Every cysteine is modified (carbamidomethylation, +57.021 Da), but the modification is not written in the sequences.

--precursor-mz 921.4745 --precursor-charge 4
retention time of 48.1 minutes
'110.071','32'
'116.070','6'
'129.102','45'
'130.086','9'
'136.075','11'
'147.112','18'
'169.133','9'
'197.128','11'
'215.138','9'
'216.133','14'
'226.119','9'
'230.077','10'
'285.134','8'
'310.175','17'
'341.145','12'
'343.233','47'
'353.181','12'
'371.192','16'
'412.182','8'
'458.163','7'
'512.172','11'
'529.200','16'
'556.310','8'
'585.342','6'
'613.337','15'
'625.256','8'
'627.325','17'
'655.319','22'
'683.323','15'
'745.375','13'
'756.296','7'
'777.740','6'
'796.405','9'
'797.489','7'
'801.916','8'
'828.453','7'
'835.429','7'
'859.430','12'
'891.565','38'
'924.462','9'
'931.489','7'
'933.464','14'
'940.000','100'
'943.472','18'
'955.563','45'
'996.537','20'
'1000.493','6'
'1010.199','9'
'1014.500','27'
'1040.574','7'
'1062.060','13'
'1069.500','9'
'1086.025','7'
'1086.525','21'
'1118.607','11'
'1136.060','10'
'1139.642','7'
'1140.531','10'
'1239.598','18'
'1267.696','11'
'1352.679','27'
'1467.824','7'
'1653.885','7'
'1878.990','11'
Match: EIQFHPTTDAILHIDFYEVNESKPIVM[+15.9949]GVPVK, 90%
Theoretical neutral mass: 3681.8753 Da
Precursor error: -1.7 ppm
Share of listed intensity explained: 38%
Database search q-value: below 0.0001
Residues whose order the peaks leave open: E1-Q3, F4-H5, P6-D9, I11-E18, V19-K23, P24-V29, P30-V31
Explained peaks: {"147.112": "y1 +K", "343.233": "y3 +PV", "955.563": "y9", "1010.199": "y27³⁺", "371.192": "b3 +EIQ", "655.319": "b5 +FH", "1069.500": "b9", "1140.531": "b10 +A", "1086.025": "b18²⁺", "129.102": "y1-H2O", "130.086": "y1-NH3", "891.565": "y9-CH4SO", "353.181": "b3-H2O", "215.138": "a2", "627.325": "a5", "613.337": "int(PIVM[+15.9949]GV)", "110.071": "imm H", "136.075": "imm Y"}
Further peaks fit a co-eluting peptide: NDNNALMIPQDATVQVQDKIFVYK (3+), giving b2 230.077, y2 310.175, b4 458.163, b5 529.200, y4 556.310, y6 797.489, y8 1040.574, y9 1139.642, y10 1267.696, y12 1467.824, y14 1653.885, y16 1878.990

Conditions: The sample was taken from Prevotella intermedia ATCC 25611 = DSM 20706. Proteins were cut into peptides with trypsin. Measurements were performed with Orbitrap Fusion Lumos as the instrument.